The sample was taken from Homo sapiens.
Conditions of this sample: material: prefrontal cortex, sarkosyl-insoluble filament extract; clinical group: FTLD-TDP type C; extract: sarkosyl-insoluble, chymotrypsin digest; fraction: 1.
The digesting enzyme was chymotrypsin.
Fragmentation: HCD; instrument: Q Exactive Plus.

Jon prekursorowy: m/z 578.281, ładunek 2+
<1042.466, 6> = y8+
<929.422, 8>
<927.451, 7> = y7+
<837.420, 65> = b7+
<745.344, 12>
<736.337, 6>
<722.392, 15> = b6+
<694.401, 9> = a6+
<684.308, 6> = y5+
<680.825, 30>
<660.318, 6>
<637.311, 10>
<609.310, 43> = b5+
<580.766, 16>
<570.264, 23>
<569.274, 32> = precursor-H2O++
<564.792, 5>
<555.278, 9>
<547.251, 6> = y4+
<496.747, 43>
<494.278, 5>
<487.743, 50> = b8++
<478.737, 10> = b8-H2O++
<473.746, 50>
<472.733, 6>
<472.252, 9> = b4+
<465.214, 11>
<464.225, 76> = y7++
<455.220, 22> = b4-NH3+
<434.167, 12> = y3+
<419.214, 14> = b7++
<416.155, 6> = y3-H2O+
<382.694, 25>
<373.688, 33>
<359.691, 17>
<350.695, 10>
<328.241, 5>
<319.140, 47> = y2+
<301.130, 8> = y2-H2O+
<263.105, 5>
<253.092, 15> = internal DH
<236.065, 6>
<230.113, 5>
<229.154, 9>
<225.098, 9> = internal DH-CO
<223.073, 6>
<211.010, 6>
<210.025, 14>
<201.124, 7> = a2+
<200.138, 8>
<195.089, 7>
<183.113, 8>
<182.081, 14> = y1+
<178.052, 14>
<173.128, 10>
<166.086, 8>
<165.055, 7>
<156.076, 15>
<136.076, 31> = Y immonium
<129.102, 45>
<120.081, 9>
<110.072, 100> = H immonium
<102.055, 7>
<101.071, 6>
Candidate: LDSRHLDHY
Estimated probability: 99%
Other candidates: nothing close
Chemical formula: C50H74N16O16
Protein's organism: Homo sapiens
Order not fixed by the main ion series: S3-R4